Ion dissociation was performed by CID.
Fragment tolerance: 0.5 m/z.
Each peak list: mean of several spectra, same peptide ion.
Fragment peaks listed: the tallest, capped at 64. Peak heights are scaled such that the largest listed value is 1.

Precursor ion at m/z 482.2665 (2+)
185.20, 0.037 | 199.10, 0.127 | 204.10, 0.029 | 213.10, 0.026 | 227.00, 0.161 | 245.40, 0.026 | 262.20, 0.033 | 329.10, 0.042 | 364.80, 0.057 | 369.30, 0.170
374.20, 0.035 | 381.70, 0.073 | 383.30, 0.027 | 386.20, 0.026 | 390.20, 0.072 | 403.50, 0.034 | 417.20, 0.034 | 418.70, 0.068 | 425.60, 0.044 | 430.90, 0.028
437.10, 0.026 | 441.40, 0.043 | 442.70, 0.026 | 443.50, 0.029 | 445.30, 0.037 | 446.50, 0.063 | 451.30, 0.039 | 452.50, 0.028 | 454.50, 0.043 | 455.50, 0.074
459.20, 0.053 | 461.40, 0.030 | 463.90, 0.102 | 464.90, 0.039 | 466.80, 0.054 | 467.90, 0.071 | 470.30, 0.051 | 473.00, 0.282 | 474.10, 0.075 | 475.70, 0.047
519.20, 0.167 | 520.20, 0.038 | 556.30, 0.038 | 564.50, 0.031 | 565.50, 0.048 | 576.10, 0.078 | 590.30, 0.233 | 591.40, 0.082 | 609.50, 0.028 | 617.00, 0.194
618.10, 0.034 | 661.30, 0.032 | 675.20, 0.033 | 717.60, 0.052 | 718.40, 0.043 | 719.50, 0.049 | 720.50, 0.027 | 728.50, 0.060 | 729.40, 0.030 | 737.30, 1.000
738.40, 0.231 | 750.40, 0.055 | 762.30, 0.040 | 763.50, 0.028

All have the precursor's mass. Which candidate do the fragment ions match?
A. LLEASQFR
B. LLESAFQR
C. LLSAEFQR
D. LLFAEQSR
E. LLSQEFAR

Answer: D
Matching b and y ions: 4 for A, 6 for B, 5 for C, 10 for D and 6 for E.

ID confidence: secure
Fragment ions: y2 262.20, y3 390.20, y4 519.20, y5 590.30, y6 737.30, y6^2 369.30, b2 227.00, b3 374.20, b4 445.30, b5-H2O 556.30, a2 199.10, parent-H2O^2 473.00, y4+i 520.20, y5+i 591.40, y6+i 738.40